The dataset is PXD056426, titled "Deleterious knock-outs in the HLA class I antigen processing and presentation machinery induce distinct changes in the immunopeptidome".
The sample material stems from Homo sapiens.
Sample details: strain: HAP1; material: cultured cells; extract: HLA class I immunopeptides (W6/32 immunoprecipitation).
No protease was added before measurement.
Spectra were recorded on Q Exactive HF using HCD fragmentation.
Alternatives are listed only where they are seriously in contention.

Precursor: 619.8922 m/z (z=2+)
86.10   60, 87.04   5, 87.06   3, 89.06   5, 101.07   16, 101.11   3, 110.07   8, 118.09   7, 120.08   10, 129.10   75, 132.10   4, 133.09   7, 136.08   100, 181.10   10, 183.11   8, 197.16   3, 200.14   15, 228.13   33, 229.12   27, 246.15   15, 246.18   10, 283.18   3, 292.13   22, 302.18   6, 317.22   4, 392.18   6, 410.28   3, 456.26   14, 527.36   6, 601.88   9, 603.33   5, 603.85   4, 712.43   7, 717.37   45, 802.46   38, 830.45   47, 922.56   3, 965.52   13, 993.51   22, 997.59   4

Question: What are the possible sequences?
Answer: {"KLLDELPIAKV": "99%"}

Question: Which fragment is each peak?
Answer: Imm-L/I = 86.10; a1 = 101.11; y1 = 118.09; y2 = 246.18; y3 = 317.22; y5 = 527.36; b6 = 712.43; b8 = 922.56; y9 = 997.59
Probably mixed in: RLADFNIYQV [z=2] - y2 = 246.15; b4 = 456.26; b5 = 603.33; b6 = 717.37; b7 = 830.45; b8 = 993.51